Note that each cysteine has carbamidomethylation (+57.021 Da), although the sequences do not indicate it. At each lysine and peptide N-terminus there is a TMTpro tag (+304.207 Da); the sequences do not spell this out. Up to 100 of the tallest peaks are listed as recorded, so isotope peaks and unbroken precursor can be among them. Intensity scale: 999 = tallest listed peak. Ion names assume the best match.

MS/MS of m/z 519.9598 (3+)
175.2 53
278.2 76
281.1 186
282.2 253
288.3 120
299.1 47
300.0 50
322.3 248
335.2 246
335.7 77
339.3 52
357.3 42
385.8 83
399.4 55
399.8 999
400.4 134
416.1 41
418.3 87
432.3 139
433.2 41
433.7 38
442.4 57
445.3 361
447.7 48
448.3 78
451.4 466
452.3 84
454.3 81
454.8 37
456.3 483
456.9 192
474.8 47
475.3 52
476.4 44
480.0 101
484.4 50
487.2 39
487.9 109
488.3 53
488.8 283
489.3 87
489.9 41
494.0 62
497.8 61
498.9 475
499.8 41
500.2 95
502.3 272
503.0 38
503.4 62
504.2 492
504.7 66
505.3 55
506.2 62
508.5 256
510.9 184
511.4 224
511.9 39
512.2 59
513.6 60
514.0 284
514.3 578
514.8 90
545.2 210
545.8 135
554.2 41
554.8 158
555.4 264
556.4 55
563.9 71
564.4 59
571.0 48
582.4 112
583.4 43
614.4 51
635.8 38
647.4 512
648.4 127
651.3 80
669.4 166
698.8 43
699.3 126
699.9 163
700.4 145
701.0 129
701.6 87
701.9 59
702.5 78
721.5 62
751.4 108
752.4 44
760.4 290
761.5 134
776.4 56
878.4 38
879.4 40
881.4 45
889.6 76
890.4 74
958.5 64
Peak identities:
y1	175.2
y2	288.3
y4	432.3
y6	647.4
y7	760.4
y8	889.6
y8 2+	445.3
y10 2+	571.0
b1	418.3
b2	555.4
b3	669.4
b3 2+	335.2
b4 2+	399.8
b5 2+	456.3
y3-H2O	357.3
b3-H2O	651.3
b6-H2O 2+	511.4
y9 2+ or y5-NH3	502.3
parent-H2O 3+	514.3
y4 iso1	433.2
b2 iso1	556.4
y6 iso1	648.4
y7 iso1	761.5
Candidates, best first:
  LHNELQSGSLR, probability 0.99
Modifications: only the fixed ones
Molecular formula: C60[13C]7H113N19[15N]2O21
Monoisotopic mass: 1556.8595 Da
Share of listed intensity explained: 40%
Backbone bonds with an ion: 8 of 10
Organism: Homo sapiens
Neutral mass: 1556.858 Da

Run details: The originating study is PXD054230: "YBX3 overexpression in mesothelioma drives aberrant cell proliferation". This one is from Homo sapiens. Sample details: material: cultured cells; extract: OOPS interface (RNA-bound proteins); mixed conditions: mesothelioma patient-derived cell lines 7T, 8T, 13T and healthy primary control cells. The sample was digested using trypsin. MS/MS on Orbitrap Fusion Lumos, fragmentation by CID. Fragments were measured at unit resolution, so match them within 0.5 m/z.